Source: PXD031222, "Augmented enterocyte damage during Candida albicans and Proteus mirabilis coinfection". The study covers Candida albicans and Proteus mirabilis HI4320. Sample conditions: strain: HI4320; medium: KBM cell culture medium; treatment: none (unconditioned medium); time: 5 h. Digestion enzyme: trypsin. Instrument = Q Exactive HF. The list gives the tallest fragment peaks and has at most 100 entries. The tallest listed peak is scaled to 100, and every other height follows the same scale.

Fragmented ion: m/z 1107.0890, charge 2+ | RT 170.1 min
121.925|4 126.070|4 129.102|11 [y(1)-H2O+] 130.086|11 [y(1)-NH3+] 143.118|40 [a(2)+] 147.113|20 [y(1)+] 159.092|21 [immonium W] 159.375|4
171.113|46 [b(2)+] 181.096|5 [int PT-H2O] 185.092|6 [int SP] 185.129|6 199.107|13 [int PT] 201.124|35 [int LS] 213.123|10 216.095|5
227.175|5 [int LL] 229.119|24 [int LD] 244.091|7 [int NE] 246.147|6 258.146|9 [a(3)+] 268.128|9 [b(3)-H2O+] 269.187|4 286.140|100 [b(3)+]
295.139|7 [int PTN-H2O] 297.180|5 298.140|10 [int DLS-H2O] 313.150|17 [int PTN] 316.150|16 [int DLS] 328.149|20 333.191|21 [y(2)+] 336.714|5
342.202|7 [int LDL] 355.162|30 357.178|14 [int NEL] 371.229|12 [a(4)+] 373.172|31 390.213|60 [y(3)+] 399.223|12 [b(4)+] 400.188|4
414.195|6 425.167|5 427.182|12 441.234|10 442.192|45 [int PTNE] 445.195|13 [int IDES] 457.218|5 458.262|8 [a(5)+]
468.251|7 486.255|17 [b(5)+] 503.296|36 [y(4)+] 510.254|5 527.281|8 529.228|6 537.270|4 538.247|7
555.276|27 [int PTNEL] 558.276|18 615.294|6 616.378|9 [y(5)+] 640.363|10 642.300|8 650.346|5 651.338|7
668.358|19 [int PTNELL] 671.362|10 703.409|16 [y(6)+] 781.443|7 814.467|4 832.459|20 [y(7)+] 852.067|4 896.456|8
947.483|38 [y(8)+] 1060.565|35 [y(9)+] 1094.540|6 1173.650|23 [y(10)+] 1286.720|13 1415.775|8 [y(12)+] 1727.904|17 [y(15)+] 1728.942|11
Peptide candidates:
1. GLDLSPTNELLIDESLIGWK (confidence 99%)
Elemental formula: C100H161N23O33; Theoretical neutral mass: 2212.1627 Da; Precursor error: +0.3 ppm; Explained intensity: 72%; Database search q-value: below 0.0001; Protein match: Carbamoyl phosphate synthase large chain (carB, B4F2U1); Observed mass: 2212.163 Da